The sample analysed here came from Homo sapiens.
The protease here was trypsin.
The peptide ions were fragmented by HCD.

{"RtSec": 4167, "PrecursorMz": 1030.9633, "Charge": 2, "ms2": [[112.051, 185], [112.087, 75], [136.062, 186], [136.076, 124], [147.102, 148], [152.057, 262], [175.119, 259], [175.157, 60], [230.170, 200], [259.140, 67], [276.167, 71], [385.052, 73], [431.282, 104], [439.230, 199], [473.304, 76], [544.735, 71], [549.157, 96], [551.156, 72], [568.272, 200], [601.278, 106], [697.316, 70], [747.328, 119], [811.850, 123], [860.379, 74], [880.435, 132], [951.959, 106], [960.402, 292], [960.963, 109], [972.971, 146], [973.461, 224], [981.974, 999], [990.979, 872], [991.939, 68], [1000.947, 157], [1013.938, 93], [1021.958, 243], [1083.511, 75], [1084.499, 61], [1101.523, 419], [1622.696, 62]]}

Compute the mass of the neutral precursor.
2059.912 Da; that is (m/z − 1.00728) times 2.

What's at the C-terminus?
Arginine (R)

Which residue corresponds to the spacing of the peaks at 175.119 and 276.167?
That is a gap of 101.048, so it matches threonine (T) (residue mass 101.048).

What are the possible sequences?
[+229.1629]-SREY[+79.9663]DQLYEEYTR
Confidence: high, 99%

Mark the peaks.
m/z 175.119: y1
m/z 276.167: y2
m/z 439.230: y3
m/z 568.272: y4
m/z 697.316: y5
m/z 860.379: y6
m/z 973.461: y7
m/z 1101.523: y8
m/z 473.304: b2
m/z 960.402: b5
m/z 544.735: b6^2+
m/z 601.278: b7^2+
m/z 747.328: b9^2+
m/z 1622.696: b10
m/z 811.850: b10^2+
m/z 259.140: y2-NH3
m/z 1083.511: y8-H2O
m/z 1084.499: y8-NH3
m/z 981.974: parent-H3PO4^2+
m/z 1021.958: parent-H2O^2+
m/z 112.087: immonium R-NH3
m/z 136.076: immonium Y
m/z 230.170: intact tag